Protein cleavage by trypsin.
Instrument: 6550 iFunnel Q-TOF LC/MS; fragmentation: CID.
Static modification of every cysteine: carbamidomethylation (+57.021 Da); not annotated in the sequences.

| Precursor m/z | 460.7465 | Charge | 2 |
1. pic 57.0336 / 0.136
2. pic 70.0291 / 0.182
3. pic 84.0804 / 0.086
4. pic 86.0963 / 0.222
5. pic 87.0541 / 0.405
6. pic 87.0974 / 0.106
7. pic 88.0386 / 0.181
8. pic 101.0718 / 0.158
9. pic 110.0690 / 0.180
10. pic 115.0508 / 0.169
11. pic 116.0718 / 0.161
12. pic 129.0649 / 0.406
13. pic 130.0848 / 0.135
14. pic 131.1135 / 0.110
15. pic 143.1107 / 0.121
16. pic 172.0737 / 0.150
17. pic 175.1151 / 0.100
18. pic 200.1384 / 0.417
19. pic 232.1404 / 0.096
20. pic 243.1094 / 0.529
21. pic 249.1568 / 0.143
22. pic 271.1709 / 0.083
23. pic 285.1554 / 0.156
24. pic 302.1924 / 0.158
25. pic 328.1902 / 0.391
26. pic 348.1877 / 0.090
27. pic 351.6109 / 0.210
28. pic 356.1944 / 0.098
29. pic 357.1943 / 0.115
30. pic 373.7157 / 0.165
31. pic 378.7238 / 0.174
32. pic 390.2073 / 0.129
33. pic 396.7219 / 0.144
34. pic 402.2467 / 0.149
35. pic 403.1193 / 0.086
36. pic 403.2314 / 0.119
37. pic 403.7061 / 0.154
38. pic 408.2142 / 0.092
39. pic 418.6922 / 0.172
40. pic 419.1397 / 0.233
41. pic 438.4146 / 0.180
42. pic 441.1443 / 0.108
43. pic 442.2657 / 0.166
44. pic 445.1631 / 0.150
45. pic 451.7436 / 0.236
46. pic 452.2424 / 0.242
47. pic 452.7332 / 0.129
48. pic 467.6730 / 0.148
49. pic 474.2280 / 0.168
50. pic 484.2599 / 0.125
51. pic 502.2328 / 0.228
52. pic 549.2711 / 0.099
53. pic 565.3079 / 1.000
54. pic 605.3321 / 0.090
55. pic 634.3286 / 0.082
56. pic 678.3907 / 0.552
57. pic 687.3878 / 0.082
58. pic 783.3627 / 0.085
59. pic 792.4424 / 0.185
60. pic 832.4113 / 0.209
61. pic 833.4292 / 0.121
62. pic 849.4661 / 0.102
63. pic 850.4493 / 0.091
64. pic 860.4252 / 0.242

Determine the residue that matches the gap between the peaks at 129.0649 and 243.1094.
Gap 114.0445: asparagine (N), residue mass 114.0429.

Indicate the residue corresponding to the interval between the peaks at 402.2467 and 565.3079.
Taking the difference yields 163.0612, in agreement with tyrosine (Y), residue mass 163.0633.

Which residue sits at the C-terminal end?
R (arginine).

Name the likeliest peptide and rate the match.
AGNLYNLR (confidence 90%)

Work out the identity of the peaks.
{"y3": 402.2467, "y4": 565.3079, "y5": 678.3907, "y6": 792.4424, "y6^2": 396.7219, "y7": 849.4661, "b2": 129.0649, "b3": 243.1094, "b4": 356.1944, "b5-NH3": 502.2328, "a2": 101.0718, "precursor-H2O^2": 451.7436, "precursor-NH3^2": 452.2424, "internal-GNL": 285.1554, "imm L/I": 86.0963, "imm N": 87.0541}

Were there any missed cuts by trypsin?
Count: 0.

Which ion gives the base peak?
The annotation at m/z 565.3079 is y4, which stands for the last 4 residues (YNLR), charge 1+.

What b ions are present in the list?
b2, b3 and b4.

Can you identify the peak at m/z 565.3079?
At m/z 565.3079 the ion is y4, which denotes the last 4 residues (YNLR), charge 1+.